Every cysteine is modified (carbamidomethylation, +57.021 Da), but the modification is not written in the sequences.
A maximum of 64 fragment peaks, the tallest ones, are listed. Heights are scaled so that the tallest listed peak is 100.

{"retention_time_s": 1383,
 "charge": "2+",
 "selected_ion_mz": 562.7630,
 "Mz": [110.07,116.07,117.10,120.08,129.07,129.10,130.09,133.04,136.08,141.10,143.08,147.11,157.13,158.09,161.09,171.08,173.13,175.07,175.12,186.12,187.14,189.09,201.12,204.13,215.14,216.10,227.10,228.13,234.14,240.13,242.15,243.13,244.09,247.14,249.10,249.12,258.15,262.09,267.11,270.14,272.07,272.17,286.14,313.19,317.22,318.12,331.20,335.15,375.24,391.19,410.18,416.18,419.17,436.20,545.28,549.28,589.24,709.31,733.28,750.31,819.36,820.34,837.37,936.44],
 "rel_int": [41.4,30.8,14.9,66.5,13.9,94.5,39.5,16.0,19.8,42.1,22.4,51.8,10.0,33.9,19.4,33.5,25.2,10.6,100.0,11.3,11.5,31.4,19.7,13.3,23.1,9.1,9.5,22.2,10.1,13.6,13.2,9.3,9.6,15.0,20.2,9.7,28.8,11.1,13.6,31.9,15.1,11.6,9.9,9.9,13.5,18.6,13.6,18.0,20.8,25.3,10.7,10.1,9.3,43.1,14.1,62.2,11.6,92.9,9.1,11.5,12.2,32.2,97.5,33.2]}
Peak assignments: 175.12: y1 | 335.15: y2 | 436.20: y3 | 549.28: y4 | 709.31: y5 | 837.37: y6 | 936.44: y7 | 189.09: b2 | 158.09: y1-NH3 | 318.12: y2-NH3 | 419.17: y3-NH3 | 819.36: y6-H2O | 820.34: y6-NH3 | 410.18: y6-H2O^2 | 171.08: b2-H2O | 270.14: b3-H2O | 161.09: a2 | 173.13: TV-CO internal | 187.14: LT-CO internal | 201.12: TV internal | 215.14: LT internal | 228.13: VQ internal | 262.09: TC internal | 133.04: immonium C(cam)
Assignment: STVQCLTCR
Reliability: high
Modified residues: only the fixed ones
Chemical formula: C43H77N15O16S2
Calculated mass: 1123.5114 Da
Intensity explained: 50%
Bond coverage: 7 of 8
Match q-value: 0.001
Organism: Mus musculus
Neutral mass: 1123.511 Da

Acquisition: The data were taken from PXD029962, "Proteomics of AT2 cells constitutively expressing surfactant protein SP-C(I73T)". The sample under study is from Mus musculus. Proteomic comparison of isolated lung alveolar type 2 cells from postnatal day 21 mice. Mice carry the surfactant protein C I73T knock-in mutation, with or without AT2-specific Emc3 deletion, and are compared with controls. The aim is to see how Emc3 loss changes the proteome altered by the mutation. Sample conditions: strain: C57BL/6J; material: isolated lung alveolar type 2 cells; genotype: wild type (WT/CreERT). Enzyme: trypsin. Instrument and fragmentation method: Q Exactive HF, HCD.